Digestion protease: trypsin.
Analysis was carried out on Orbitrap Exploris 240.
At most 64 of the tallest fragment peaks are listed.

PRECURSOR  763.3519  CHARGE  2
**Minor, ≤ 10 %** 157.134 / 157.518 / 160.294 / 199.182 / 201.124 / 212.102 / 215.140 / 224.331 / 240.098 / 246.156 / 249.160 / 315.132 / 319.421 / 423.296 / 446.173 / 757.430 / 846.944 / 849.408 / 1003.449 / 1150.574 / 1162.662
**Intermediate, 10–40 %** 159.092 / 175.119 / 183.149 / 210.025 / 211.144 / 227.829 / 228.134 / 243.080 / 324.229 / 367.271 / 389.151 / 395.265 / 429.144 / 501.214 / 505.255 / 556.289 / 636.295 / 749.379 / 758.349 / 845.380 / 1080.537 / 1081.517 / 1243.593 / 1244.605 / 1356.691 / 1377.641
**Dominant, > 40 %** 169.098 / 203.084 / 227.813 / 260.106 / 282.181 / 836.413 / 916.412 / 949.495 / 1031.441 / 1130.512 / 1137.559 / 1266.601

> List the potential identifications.
MQEGMLSLMQMAR (0.99)

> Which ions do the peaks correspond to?
  1266.601 y11
  836.413 y7
  1137.559 y10
  949.495 y8
  260.106 b2
  175.119 y1
  636.295 y5
  749.379 y6
  1080.537 y9
  429.144 b4-NH3
  389.151 b3
  1377.641 y12-NH3
  243.080 b2-NH3
  505.255 y4
  1003.449 b9-H2O
  315.132 int. QEG
  246.156 y2
  446.173 b4